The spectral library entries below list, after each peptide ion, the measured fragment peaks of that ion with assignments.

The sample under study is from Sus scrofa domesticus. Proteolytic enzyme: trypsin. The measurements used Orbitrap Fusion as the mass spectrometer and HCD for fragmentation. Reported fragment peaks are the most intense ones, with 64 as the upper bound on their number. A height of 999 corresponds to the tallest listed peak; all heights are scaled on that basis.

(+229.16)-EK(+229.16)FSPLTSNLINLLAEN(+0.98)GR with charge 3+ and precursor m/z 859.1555
110.0712	184	?
120.0807	178	Imm-F
173.4922	266	?
175.1188	105	y1
213.0868	105	?
230.1700	770	cleaved tag
232.1402	565	y2
248.1806	141	?
299.1348	86	?
324.1191	285	?
327.1298	345	?
347.1672	109	y3
376.2757	999	?
421.1717	175	?
426.1985	111	?
447.3131	106	?
463.3079	217	?
466.1934	102	?
475.7894	189	b4^2+
483.2197	90	?
491.3029	168	?
492.2091	264	?
525.7934	92	?
548.2825	109	?
566.8599	96	?
580.8575	148	b6^2+
605.3458	103	?
629.3821	234	?
631.3812	110	b7^2+
631.8816	111	b7^2+ 13C
638.3710	234	?
639.3740	263	?
662.3669	408	?
665.8922	103	b8-H2O^2+
674.8978	121	b8^2+
700.3577	215	?
722.9136	92	b9-H2O^2+
723.4138	93	b9-H2O^2+ 13C
731.9188	399	b9^2+
738.4420	103	?
742.4659	476	?
761.4719	117	?
788.4612	147	b10^2+
788.9614	162	b10^2+ 13C
800.4397	101	?
809.4349	489	?
813.4753	159	?
828.0101	172	?
838.4864	88	?
839.4893	129	?
845.4790	196	?
855.5497	460	?
862.0003	123	?
887.4570	154	y8
890.5269	134	?
908.5034	345	?
910.5250	103	?
913.5232	171	?
926.5125	128	?
974.5166	854	?
990.5131	347	?
1000.5424	99	y9
1007.5706	222	?
1163.6603	146	b17-H2O^2+
Confidence in the match: almost certain

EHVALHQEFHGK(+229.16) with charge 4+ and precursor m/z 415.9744
101.0707	23	Imm-Q
102.0548	20	a1
110.0710	999	Imm-H
112.0866	19	?
116.0704	18	?
120.0805	141	Imm-F
143.1177	21	?
155.0923	34	?
156.0765	37	?
157.1332	19	?
158.0918	27	?
164.1179	26	?
166.0606	50	?
170.1207	21	?
173.1494	26	?
173.4941	204	?
175.1185	107	?
176.0814	98	?
188.1592	18	?
194.0922	20	?
195.0869	18	internal HG
204.0762	25	?
209.1393	42	internal HV-CO
221.1027	194	?
230.1697	280	cleaved tag
237.1341	31	internal HV
239.6574	30	?
240.0972	39	internal QE-H2O
248.1804	159	?
249.0977	290	b2-H2O
249.1213	18	?
251.1500	34	internal LH
258.1085	22	internal QE
266.1243	57	internal HQ
267.1084	100	b2
283.4941	20	?
285.1341	30	internal FH
285.6814	122	y3^2+
290.1613	20	?
301.2075	19	?
319.6822	40	?
322.1870	23	internal ALH
341.6974	26	?
343.6895	23	?
344.2494	24	?
348.1661	118	b3-H2O
359.2137	19	y4^2+
360.1292	21	?
366.1772	50	b3
367.2293	19	?
376.2753	120	y1
395.1654	20	internal HQE
403.2358	29	?
419.2030	74	b4-H2O
421.2580	21	internal HVAL
433.2968	396	y2
450.2470	23	internal ALHQ
451.2298	42	?
479.2522	34	y6-NH3^2+
497.2110	24	?
570.3540	61	y3
663.3104	22	?
717.4230	20	y4
846.4639	21	y5
Confidence in the match: almost certain

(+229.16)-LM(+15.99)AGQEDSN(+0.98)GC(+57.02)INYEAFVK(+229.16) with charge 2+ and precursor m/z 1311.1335
138.0549	88	?
149.5319	42	?
149.5410	82	?
149.5506	107	?
149.5611	186	?
149.5713	97	?
149.5814	45	?
173.4892	32	?
173.4966	54	?
176.1593	51	?
188.1591	61	?
204.0863	37	?
230.1698	999	cleaved tag
248.1803	56	?
273.2120	36	?
278.1140	32	internal NY
315.2590	410	a1
343.2540	462	b1
359.2470	35	y1-NH3
376.2752	860	y1
376.3011	52	?
398.2950	44	?
407.1580	43	internal NYE
426.2908	228	b2-CH4SO
475.3430	360	y2
490.2888	190	b2
495.7437	33	?
497.3273	116	b3-CH4SO
533.3337	49	a3
554.3488	81	b4-CH4SO
561.3242	56	b3
618.3465	43	b4
622.4107	343	y3
654.4116	48	?
682.4067	147	b5-CH4SO
693.4473	377	y4
716.3463	34	?
746.4032	86	b5
783.4554	74	?
811.4478	135	b6-CH4SO
822.4898	160	y5
868.9414	37	?
875.4500	69	b6
926.4737	365	b7-CH4SO
965.2567	42	?
972.0455	33	?
985.5480	138	y6
990.4700	113	b7
1013.5076	63	b8-CH4SO
1031.5239	87	?
1077.5026	53	b8
1099.5898	124	y7
1128.5315	251	b9-CH4SO
1192.5322	75	b9
1208.5684	42	?
1221.1577	32	?
1270.6196	59	?
1279.1309	242	prec-CH4SO^2+
1429.7278	113	y10
1544.7656	43	y11
1595.1967	44	?
1595.5122	75	?
1631.7913	34	y12
1658.5275	35	?
Confidence in the match: almost certain